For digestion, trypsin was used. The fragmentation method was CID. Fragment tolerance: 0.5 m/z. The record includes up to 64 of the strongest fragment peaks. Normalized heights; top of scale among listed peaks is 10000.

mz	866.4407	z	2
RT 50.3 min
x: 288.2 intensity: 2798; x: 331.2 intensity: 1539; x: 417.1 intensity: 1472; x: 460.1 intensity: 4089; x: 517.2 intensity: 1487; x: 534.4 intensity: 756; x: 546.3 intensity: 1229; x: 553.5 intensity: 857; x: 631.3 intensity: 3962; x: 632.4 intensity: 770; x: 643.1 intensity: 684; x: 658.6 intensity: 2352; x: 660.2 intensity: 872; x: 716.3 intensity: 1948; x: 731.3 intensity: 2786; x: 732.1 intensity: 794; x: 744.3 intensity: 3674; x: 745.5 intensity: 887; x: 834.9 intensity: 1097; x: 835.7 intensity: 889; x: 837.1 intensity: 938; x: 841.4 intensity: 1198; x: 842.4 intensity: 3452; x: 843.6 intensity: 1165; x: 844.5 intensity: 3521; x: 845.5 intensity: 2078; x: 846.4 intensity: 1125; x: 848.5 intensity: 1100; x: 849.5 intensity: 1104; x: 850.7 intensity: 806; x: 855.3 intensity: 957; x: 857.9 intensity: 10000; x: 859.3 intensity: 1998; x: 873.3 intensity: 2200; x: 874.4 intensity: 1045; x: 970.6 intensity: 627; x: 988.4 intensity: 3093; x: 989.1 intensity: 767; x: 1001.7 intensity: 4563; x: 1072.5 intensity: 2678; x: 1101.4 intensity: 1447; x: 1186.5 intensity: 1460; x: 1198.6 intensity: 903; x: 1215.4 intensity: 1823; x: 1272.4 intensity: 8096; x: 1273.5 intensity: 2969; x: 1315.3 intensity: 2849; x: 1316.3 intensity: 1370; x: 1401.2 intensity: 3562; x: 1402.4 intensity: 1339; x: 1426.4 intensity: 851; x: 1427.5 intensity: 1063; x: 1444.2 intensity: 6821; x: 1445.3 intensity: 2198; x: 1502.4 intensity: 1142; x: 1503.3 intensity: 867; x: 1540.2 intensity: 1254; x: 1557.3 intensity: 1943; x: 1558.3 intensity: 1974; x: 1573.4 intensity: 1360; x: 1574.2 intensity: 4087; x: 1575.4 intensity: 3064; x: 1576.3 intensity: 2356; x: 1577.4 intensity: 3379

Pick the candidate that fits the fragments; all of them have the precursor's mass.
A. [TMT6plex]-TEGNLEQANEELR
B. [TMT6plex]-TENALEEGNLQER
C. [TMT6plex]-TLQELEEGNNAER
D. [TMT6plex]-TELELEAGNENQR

A fits best. b and y ion matches: 22 for A, 6 for B, 5 for C and 10 for D.

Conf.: very high
Fragment matches: 288.2 [y2] | 417.1 [y3] | 546.3 [y4] | 660.2 [y5] | 731.3 [y6] | 859.3 [y7] | 988.4 [y8] | 1101.4 [y9] | 1215.4 [y10] | 1272.4 [y11] | 1401.2 [y12] | 331.2 [b1] | 460.1 [b2] | 517.2 [b3] | 631.3 [b4] | 744.3 [b5] | 873.3 [b6] | 1072.5 [b8] | 1186.5 [b9] | 643.1 [y5-NH3] | 841.4 [y7-H2O] | 855.3 [b6-H2O] | 1427.5 [b11-NH3] | 716.3 [a5] | 632.4 [b4 M+1] | 745.5 [b5 M+1] | 874.4 [b6 M+1] | 1273.5 [y11 M+1] | 1402.4 [y12 M+1]